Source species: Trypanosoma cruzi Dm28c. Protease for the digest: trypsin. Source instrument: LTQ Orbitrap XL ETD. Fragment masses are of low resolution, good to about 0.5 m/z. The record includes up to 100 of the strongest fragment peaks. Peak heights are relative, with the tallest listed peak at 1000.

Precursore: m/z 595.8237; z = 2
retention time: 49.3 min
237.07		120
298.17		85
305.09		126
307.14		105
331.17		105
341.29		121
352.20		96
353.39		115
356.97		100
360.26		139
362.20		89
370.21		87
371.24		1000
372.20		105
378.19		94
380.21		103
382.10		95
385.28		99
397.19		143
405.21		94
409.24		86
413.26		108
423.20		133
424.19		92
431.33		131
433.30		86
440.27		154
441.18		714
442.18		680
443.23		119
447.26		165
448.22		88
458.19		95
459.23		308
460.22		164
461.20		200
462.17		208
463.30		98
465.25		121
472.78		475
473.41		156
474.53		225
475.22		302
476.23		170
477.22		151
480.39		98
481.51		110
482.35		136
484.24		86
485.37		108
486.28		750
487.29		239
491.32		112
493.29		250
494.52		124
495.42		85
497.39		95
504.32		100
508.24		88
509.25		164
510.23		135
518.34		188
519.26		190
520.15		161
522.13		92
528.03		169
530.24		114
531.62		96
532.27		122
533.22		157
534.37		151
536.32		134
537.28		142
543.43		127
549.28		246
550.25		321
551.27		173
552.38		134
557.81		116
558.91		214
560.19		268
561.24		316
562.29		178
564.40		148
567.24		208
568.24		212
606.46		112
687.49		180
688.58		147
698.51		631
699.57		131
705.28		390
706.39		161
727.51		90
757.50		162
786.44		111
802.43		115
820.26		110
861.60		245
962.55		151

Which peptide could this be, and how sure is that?
LDTYLVDPVR 99%

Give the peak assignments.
[(371.24, "y(3)"), (372.20, "y(3) M+1"), (465.25, "a(4)"), (475.22, "b(4)-H2O"), (486.28, "y(4)"), (487.29, "y(4) M+1"), (493.29, "b(4)"), (698.51, "y(6)"), (699.57, "y(6) M+1"), (705.28, "b(6)"), (706.39, "b(6) M+1"), (802.43, "b(7)-H2O"), (861.60, "y(7)"), (962.55, "y(8)")]

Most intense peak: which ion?
The annotation at m/z 371.24 is y(3), which stands for the last 3 residues (PVR), charge 1+.